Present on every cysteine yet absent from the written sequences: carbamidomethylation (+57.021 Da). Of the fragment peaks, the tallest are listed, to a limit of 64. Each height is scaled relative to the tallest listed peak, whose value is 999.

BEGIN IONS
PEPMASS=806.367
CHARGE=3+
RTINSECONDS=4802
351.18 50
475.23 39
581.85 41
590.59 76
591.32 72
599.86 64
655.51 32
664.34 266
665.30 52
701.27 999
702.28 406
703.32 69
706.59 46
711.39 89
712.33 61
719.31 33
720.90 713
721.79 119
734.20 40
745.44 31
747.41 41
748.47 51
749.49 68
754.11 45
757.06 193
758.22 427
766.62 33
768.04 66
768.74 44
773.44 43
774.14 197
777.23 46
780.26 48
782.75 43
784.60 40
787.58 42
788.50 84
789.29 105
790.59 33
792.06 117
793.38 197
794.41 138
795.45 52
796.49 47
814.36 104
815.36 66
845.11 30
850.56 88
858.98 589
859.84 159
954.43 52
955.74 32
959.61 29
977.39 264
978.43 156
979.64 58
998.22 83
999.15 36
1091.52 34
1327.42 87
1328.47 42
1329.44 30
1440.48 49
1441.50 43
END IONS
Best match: QNS[+79.9663]ATESAESIEIYIPEAQTR (tentative); or QNSAT[+79.9663]ESAESIEIYIPEAQTR (speculative); or QNSATESAES[+79.9663]IEIYIPEAQTR (speculative); or QNSATES[+79.9663]AESIEIYIPEAQTR (speculative)
Protein match: Disks large-associated protein 1 (Dlgap1, Q9D415); Location: 971-991; Species: Mus musculus; Observed mass: 2416.079 Da
Assignments (best match):
475.23	y4
599.86	b11++
664.34	b12++
701.27	y6
702.28	y6 iso1
720.90	b13++
780.26	b7-H2O
793.38	b14-H2O++
814.36	y7
815.36	y7 iso1
858.98	b15++
977.39	y8
978.43	y8 iso1
998.22	b9
999.15	b9 iso1
1327.42	b12
1328.47	b12 iso1
1440.48	b13
1441.50	b13 iso1

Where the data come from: Taxonomy: Mus musculus. Experimental condition: material: hippocampus; time: 9 months of age; extract: TiO2-enriched phosphopeptides. Protease used: trypsin. Data were collected with CID fragmentation on LTQ Orbitrap Elite. The fragment scans are low resolution (about ±0.5 m/z).